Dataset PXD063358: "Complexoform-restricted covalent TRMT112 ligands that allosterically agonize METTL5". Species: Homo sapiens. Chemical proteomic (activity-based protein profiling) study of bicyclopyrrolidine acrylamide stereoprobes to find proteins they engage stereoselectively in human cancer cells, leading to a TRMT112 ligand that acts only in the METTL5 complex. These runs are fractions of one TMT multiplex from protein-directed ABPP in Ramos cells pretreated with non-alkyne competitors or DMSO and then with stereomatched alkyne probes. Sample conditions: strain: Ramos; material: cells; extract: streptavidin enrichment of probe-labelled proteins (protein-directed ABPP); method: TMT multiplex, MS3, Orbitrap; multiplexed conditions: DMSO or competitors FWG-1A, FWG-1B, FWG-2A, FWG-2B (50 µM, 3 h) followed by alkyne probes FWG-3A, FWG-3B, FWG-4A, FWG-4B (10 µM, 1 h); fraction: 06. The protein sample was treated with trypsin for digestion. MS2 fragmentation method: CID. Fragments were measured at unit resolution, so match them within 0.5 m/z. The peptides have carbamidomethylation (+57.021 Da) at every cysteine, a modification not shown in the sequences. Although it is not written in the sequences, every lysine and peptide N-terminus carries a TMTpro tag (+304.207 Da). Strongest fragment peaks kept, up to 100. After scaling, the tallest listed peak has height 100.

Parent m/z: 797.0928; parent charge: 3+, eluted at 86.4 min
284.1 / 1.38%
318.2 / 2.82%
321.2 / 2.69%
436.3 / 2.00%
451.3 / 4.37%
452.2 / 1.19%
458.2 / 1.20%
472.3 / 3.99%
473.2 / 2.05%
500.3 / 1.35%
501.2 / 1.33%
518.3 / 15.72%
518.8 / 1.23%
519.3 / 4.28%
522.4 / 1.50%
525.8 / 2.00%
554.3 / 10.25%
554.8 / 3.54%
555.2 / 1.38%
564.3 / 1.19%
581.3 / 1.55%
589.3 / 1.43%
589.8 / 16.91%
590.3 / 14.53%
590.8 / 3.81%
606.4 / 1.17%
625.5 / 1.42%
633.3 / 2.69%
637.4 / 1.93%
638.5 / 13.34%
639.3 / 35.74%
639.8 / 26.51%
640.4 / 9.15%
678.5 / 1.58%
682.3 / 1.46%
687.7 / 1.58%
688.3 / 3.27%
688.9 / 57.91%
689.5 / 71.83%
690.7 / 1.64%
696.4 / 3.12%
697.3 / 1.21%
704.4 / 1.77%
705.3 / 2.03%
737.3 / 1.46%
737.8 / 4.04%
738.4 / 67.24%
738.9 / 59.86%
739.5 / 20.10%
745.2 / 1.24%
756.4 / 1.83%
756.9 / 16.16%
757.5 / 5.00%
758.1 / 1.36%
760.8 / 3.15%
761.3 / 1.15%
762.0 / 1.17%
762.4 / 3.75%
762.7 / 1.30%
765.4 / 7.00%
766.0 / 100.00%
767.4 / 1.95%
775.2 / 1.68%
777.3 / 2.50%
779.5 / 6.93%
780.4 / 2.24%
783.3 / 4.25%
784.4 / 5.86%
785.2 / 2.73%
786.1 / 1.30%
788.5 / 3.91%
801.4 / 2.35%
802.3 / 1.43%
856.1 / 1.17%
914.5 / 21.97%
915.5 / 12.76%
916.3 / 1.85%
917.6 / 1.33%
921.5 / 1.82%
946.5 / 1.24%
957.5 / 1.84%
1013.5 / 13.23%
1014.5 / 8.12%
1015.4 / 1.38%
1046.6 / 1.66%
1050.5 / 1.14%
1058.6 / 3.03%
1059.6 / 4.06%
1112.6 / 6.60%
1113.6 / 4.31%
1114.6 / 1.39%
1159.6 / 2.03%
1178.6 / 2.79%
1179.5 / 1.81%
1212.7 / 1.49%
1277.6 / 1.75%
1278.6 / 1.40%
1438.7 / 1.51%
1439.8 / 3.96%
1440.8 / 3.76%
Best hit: IYDPQEGAVVVLPADSQQR - 90%
Modified residues: only the fixed ones; Chemical formula: C99[13C]7H170N26[15N]2O34; Calculated monoisotopic mass: 2388.2610 Da; Share of listed intensity explained: 38%; Bonds covered: 9 of 18; Source protein: Testis-expressed protein 10 (TEX10, Q9NXF1); Position in protein: 599-617
Ion assignments: [(518.3, "y4"), (633.3, "y5"), (801.4, "y7"), (914.5, "y8"), (1013.5, "y9"), (1112.6, "y10"), (696.4, "b3"), (554.3, "b7(2+)"), (1178.6, "b8"), (589.8, "b8(2+)"), (639.3, "b9(2+)"), (688.9, "b10(2+)"), (738.4, "b11(2+)"), (783.3, "y7-H2O"), (784.4, "y7-NH3"), (697.3, "b3 13C"), (785.2, "y7-NH3 13C"), (802.3, "y7 13C"), (915.5, "y8 13C"), (1014.5, "y9 13C"), (1113.6, "y10 13C"), (1179.5, "b8 13C")]